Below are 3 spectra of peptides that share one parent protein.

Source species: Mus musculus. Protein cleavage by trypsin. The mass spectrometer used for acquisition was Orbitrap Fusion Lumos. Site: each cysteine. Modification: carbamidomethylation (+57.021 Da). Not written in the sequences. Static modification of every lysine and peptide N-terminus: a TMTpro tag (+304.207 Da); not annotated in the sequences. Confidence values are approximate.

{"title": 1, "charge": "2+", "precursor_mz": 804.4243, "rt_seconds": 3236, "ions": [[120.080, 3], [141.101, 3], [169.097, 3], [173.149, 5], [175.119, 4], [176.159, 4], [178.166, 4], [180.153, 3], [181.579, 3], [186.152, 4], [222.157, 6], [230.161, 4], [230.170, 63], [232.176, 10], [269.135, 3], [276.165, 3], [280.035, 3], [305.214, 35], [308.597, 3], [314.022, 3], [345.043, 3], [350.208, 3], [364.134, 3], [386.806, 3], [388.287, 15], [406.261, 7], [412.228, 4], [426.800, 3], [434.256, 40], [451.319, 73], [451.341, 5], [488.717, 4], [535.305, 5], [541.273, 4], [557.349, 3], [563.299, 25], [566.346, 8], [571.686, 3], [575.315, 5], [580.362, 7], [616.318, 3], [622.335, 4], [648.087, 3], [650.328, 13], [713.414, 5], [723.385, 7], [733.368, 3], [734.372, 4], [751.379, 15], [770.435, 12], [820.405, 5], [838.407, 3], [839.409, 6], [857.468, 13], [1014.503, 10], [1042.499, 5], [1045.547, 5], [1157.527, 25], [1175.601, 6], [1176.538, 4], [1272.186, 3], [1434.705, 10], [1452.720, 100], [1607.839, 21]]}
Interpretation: EESTSGFDK
Probability: 0.99
Peaks accounted for: 451.32 [y1] | 566.35 [y2] | 713.41 [y3] | 770.44 [y4] | 857.47 [y5] | 1045.55 [y7] | 434.26 [b1] | 563.30 [b2] | 650.33 [b3] | 751.38 [b4] | 838.41 [b5] | 1042.50 [b7] | 1157.53 [b8] | 733.37 [b4-18] | 820.41 [b5-18] | 406.26 [a1] | 535.31 [a2] | 622.34 [a3] | 723.39 [a4] | 1014.50 [a7] | 1607.84 [prec] | 120.08 [imm(F)] | 305.21 [cleaved tag]

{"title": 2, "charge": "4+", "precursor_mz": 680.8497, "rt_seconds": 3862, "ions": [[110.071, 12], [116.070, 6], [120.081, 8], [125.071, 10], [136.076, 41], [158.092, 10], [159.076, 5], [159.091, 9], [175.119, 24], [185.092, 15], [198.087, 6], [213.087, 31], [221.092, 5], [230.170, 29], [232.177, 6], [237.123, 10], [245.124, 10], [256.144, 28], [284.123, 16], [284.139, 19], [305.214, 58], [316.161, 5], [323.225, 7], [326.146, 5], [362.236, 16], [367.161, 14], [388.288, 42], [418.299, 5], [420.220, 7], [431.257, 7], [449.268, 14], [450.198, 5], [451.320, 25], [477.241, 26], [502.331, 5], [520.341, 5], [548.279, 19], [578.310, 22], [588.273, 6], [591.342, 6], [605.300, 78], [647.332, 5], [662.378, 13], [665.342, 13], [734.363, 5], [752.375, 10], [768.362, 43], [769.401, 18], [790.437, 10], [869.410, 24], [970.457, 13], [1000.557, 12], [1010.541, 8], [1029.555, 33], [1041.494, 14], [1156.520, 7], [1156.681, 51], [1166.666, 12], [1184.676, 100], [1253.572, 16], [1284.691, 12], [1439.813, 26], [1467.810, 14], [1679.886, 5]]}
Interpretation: GSESSKPWPDATTYGAGSASR
Probability: 0.99
Peaks accounted for: 175.12 [y1] | 420.22 [y4] | 477.24 [y5] | 548.28 [y6] | 605.30 [y7] | 768.36 [y8] | 869.41 [y9] | 970.46 [y10] | 1041.49 [y11] | 1156.52 [y12] | 1253.57 [y13] | 362.24 [b1] | 449.27 [b2] | 578.31 [b3] | 665.34 [b4] | 752.38 [b5] | 1184.68 [b6] | 1467.81 [b8] | 1679.89 [b10] | 158.09 [y1-17] | 245.12 [y2-17] | 316.16 [y3-17] | 588.27 [y7-17] | 431.26 [b2-18] | 647.33 [b4-18] | 734.36 [b5-18] | 1166.67 [b6-18] | 1156.68 [a6] | 1439.81 [a8] | 159.08 [internal SA] | 185.09 [internal PD-28] | 213.09 [internal PD] | 221.09 [internal YG] | 256.14 [internal PW-28] | 284.12 [internal PDA] | 284.14 [internal PW] | 502.33 [internal SK-18] | 520.34 [internal SK] | 136.08 [imm(Y)] | 159.09 [imm(W)] | 305.21 [cleaved tag]

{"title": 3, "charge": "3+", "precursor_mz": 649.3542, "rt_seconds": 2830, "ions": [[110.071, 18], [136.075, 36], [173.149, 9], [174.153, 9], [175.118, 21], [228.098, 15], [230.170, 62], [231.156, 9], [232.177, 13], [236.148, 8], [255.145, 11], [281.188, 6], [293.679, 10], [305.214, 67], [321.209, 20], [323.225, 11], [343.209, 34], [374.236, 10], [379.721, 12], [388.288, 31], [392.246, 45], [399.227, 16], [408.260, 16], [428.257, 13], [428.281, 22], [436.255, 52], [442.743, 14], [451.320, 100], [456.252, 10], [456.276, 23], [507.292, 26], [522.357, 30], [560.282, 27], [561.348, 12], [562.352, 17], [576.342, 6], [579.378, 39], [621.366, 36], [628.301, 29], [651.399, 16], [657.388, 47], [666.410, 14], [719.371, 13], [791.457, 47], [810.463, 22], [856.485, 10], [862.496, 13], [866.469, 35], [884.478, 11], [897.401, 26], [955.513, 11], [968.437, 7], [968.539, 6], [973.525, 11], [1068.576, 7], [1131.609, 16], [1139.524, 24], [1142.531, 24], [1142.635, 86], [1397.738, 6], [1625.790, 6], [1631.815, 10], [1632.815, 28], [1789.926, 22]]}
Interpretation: SPPATGSAYGSSQK
Probability: 0.99
Peaks accounted for: 451.32 [y1] | 579.38 [y2] | 666.41 [y3] | 810.46 [y5] | 392.25 [b1] | 657.39 [b4] | 973.53 [b8] | 562.35 [y2-17] | 884.48 [b7-18] | 955.51 [b8-18] | 136.08 [imm(Y)] | 305.21 [cleaved tag]

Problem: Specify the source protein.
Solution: Thyroid hormone receptor-associated protein 3 (Thrap3, Q569Z6).

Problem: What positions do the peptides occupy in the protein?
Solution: GSESSKPWPDATTYGAGSASR (216-236), SPPATGSAYGSSQK (320-333), EESTSGFDK (800-808).

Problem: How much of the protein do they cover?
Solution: Residue count: 44 covered of 951 total (5%).